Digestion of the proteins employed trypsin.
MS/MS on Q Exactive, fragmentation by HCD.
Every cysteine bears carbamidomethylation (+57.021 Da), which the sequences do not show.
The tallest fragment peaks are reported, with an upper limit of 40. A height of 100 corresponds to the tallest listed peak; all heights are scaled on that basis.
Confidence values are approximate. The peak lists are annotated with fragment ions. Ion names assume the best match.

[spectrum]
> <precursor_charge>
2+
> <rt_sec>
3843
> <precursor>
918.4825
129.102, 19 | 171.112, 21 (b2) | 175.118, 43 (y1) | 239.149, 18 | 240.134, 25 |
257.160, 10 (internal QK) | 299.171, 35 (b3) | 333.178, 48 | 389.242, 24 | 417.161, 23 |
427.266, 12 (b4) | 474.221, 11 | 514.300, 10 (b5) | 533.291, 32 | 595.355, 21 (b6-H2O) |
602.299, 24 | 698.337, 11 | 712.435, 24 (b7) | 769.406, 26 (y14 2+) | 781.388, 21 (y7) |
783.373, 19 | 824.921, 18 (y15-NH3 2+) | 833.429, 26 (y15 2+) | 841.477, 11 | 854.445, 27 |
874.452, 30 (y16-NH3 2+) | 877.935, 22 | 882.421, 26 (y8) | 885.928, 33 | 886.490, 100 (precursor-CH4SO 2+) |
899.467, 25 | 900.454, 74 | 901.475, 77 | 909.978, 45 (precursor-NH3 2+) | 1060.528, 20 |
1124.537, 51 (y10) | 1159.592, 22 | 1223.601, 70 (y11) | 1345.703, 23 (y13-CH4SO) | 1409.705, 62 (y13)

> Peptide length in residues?
17 residues.

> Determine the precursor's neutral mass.
In daltons, 1834.950, from (m/z − 1.00728) × 2.

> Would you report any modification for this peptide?
Yes. The peptide carries the following: oxidation on M12.

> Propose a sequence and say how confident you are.
AVQKSVVNQTSM[Oxidation]SATIR
Chance of being right: 0.99

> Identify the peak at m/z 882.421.
m/z 882.421, ion y8, the last 8 residues (TSMSATIR), charge 1+.

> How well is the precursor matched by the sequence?
The calculated m/z equals 918.4858; accordingly, the error equals -3.6 ppm.

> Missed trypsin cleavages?
Number missed: 1, directly after K4.